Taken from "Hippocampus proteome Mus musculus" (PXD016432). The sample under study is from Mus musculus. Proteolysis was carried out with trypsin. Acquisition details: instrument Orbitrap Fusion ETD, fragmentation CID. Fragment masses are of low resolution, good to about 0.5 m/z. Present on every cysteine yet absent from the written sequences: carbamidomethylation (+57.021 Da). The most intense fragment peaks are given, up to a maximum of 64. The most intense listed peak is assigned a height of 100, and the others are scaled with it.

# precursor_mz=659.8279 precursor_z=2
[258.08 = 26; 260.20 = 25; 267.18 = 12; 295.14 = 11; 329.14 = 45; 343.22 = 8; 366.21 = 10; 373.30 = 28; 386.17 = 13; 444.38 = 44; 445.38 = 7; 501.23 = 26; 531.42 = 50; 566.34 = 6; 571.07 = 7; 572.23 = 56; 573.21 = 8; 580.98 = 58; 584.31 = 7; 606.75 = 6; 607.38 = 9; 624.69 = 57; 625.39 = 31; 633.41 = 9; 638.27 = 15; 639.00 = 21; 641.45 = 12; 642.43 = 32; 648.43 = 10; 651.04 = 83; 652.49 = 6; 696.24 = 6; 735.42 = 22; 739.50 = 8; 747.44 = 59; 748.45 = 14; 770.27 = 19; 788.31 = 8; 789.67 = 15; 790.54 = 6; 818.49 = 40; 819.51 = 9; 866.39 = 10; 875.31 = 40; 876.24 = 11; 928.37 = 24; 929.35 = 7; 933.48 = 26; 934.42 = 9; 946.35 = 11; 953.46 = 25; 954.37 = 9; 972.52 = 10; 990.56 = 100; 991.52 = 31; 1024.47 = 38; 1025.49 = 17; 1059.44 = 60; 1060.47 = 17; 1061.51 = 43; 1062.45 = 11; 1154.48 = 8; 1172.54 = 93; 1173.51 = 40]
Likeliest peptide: [Carbamyl]-DVAGDASESALLK
Conf.: 0.90
Molecular formula: C54H91N15O23 | Theoretical neutral mass: 1317.6412 Da | Precursor error: +0.0 ppm | Bonds covered: 11 of 12 | From protein: Sodium/potassium-transporting ATPase subunit alpha-3 (Atp1a3, Q6PIC6) | Protein positions: 436-448 | Species: Mus musculus | Precursor neutral mass: 1317.641 Da | Order taken from the database: S7-E8
Matched peaks:
260.20,y2
373.30,y3
444.38,y4
747.44,y7
818.49,y8
933.48,y9
990.56,y10
1061.51,y11
580.98,y12^2
258.08,b2
329.14,b3
386.17,b4
501.23,b5
572.23,b6
788.31,b8
875.31,b9
946.35,b10
1059.44,b11
1172.54,b12
972.52,y10-H2O
770.27,b8-H2O
928.37,b10-H2O
1154.48,b12-H2O
531.42,y5 or y11^2
651.04,precursor-H2O^2
445.38,y4 isotope
573.21,b6 isotope
748.45,y7 isotope
819.51,y8 isotope
876.24,b9 isotope
929.35,b10-H2O isotope
934.42,y9 isotope
991.52,y10 isotope
1060.47,b11 isotope
1062.45,y11 isotope
1173.51,b12 isotope